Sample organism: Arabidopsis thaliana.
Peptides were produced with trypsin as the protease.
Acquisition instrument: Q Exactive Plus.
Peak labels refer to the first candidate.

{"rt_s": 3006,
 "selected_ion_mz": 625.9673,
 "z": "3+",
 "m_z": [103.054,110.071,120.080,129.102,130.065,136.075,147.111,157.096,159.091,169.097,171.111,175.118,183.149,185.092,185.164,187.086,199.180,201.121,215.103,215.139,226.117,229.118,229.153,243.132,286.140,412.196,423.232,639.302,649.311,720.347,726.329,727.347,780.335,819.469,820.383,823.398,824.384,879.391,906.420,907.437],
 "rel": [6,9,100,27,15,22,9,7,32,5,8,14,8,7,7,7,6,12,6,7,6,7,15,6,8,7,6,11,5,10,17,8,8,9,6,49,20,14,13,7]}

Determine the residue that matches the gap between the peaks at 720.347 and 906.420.
The step is 186.073; tryptophan (W) has residue mass 186.079 and matches it.

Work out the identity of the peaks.
175.118 [y1], 423.232 [y3], 639.302 [y5], 726.329 [y6], 823.398 [y7], 412.196 [y7++], 649.311 [b5], 720.347 [b6], 906.420 [b7], 727.347 [b12++], 201.121 [int DL-CO], 229.118 [int DL], 243.132 [int LE], 120.080 [imm. F], 136.075 [imm. Y], 159.091 [imm. W]

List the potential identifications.
KYDLEAWFPSSETFR
Posterior probability: 0.99
Not ruled out: -

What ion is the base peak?
Identity of m/z 120.080: imm. F - the immonium ion of phenylalanine.